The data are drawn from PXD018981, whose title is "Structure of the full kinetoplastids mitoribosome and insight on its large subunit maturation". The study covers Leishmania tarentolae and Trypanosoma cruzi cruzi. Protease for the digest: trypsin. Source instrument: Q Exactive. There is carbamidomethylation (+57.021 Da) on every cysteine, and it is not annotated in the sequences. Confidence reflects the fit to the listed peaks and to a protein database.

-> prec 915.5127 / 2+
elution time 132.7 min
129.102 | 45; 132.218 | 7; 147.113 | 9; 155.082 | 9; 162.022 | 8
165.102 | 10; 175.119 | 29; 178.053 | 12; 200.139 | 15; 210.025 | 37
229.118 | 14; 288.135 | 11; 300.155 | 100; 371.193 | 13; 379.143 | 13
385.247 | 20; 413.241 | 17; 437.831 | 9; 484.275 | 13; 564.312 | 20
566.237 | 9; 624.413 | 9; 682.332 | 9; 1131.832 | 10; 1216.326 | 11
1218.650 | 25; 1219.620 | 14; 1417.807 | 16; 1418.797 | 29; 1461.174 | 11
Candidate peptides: {"LDALAKQQGLLDLFER": "highly likely"}
Modifications: none; Formula: C82H136N22O25; Theoretical neutral mass: 1829.0047 Da; Precursor mass error: +3.4 ppm; Explained intensity: 48%; Bonds covered: 7 of 15; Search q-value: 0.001; Order not fixed by the main ion series: L1-D2, Q7-D12, L13-E15
Identified fragments: y1 = 175.119, internal AK = 200.139, b2 = 229.118, b3 = 300.155, internal DALA = 371.193, a4 = 385.247, b4 = 413.241, b5 = 484.275, y4 = 564.312, y10 = 1218.650